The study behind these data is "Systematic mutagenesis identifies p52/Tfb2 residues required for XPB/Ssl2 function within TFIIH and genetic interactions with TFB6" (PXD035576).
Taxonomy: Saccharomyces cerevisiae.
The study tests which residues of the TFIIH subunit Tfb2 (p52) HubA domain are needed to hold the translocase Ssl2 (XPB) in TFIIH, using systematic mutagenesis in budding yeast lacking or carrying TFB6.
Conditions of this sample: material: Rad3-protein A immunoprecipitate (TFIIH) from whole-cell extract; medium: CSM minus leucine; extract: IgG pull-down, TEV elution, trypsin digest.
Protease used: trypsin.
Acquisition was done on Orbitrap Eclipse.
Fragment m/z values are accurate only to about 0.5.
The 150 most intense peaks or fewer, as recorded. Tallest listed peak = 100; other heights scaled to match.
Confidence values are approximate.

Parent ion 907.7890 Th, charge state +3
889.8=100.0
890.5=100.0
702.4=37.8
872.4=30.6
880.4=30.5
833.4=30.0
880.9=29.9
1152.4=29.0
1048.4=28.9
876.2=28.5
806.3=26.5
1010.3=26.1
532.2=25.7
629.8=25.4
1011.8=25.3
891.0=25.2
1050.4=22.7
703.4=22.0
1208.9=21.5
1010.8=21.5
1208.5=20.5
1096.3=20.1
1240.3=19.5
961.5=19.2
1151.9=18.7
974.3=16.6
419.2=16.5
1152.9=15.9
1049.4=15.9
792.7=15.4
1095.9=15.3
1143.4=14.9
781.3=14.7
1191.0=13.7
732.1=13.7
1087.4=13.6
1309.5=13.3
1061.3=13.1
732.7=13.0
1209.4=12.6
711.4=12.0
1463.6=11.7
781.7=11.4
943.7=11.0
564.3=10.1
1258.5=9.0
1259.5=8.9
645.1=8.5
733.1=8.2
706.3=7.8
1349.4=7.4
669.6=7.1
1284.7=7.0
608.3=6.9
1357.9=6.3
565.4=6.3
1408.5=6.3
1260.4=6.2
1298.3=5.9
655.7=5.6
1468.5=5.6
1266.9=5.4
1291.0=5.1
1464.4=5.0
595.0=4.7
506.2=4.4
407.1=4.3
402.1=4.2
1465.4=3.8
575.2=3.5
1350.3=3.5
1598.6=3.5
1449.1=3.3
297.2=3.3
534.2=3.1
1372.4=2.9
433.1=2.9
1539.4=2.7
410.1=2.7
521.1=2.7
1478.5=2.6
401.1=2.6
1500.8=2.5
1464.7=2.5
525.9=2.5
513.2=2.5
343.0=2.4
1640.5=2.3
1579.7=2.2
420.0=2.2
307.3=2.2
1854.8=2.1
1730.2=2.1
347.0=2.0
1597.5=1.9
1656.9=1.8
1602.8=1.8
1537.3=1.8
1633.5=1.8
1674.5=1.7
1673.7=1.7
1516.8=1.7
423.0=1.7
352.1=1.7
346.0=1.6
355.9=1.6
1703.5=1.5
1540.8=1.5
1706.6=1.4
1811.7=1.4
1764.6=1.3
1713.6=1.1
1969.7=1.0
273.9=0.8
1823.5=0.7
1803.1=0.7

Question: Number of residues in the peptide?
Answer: Number of residues: 23.

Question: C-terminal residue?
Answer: The residue is arginine (R).

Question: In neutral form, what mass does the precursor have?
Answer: M = (m/z − 1.00728) × 3 = 2720.345 Da.

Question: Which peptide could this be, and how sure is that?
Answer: AIDFVHEFFDQNPISQMGIIIMR
Estimated probability: 99%

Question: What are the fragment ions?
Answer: y(3)-H2O = 401.1, y(3)-NH3 = 402.1, y(3) = 419.2, y(3) 13C = 420.0, y(4) = 532.2, y(11)²⁺ = 629.8, y(6) = 702.4, y(6) 13C = 703.4, b(12)²⁺ = 732.1, b(13)²⁺ = 781.3, y(7) = 833.4, b(15)²⁺ = 880.9, y(8) = 961.5, b(17)²⁺ = 1010.3, y(9) = 1048.4, y(9) 13C = 1049.4, b(19)²⁺ = 1095.9, b(20)²⁺ = 1152.4, b(21)²⁺ = 1208.9, b(12) = 1463.6, y(13) = 1500.8, b(14) = 1673.7, b(14) 13C = 1674.5